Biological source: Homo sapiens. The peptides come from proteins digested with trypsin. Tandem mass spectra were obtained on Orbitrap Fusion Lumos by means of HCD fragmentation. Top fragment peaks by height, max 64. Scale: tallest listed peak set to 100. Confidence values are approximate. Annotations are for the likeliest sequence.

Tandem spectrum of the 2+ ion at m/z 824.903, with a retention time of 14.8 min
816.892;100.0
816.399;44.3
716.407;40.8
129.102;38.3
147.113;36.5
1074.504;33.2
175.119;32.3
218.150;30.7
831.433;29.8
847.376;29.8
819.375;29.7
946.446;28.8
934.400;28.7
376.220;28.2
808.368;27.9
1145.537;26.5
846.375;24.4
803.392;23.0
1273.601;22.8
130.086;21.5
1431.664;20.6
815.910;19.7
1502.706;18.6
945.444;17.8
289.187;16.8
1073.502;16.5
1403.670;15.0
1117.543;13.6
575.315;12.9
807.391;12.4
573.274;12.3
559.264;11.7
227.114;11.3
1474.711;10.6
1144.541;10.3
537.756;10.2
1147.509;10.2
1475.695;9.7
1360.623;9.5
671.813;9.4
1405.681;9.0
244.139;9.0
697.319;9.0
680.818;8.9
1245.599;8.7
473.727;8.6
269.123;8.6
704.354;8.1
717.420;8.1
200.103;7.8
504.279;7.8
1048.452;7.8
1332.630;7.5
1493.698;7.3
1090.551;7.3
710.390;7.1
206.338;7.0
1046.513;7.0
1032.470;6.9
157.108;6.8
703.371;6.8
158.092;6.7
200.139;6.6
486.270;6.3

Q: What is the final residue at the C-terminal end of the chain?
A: K = lysine.

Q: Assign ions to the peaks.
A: y1 (147.113), y2 (218.150), y3 (289.187), y4 (376.220), y5 (504.279), y6 (575.315), y7 (704.354), y11 (1090.551), y13 (1405.681), b2 (244.139), b4 (559.264), b7 (846.375), b8 (945.444), b9 (1074.504), b9++ (537.756), b10 (1145.537), b10++ (573.274), b11 (1273.601), b12 (1360.623), b12++ (680.818), b13 (1431.664), b14 (1502.706), y1-H2O (129.102), y1-NH3 (130.086), y2-H2O (200.139), y5-H2O (486.270), y11-NH3 (1073.502), b2-NH3 (227.114), b12-H2O++ (671.813), a11 (1245.599), a12 (1332.630), a13 (1403.670), p-H2O++ (815.910), p-NH3++ (816.399), internal AQ (200.103)

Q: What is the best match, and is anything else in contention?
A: SRWETGEVQ(+0.98)AQSAAK
Match probability: 0.95

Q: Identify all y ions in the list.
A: y1, y2, y3, y4, y5, y6, y7, y11 and y13.